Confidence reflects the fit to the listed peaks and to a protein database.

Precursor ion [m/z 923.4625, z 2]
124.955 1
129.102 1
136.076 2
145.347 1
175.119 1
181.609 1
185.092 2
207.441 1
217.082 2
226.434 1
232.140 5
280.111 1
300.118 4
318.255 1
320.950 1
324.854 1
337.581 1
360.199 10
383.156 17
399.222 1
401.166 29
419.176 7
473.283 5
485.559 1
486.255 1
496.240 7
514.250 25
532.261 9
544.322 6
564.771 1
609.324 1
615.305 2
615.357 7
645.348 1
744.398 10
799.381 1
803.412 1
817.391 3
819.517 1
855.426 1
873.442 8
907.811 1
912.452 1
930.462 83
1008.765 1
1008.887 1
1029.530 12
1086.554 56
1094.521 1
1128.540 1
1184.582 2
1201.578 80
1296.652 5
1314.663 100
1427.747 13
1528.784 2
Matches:
  DTTTIIDGVGEEAAIQGR - firm, 99%
Modifications: none
Theoretical neutral mass: 1844.9116 Da
Precursor error: -0.6 ppm
Explained intensity: 89%
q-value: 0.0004
Neutral mass: 1844.910 Da
Residues the ladder does not order: D1-T2
Interpreted peaks:
y1 175.119
b2 217.082
y2 232.140
b3-H2O 300.118
y3 360.199
internal IIDG 399.222
b4-H2O 401.166
b4 419.176
y4 473.283
b5-H2O 514.250
b5 532.261
y5 544.322
y6 615.357
b6 645.348
y7 744.398
b8-H2O 799.381
b8 817.391
y8-H2O 855.426
y8 873.442
y9-H2O 912.452
y9 930.462
y10 1029.530
y11 1086.554
y12 1201.578
y13-H2O 1296.652
y13 1314.663
y14 1427.747
y15 1528.784

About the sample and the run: The proteins underwent trypsin digestion. The measurements were made on Orbitrap Fusion Lumos. Peaks come from MaxQuant's processed lists, in which most multiply charged fragments are given as 1+.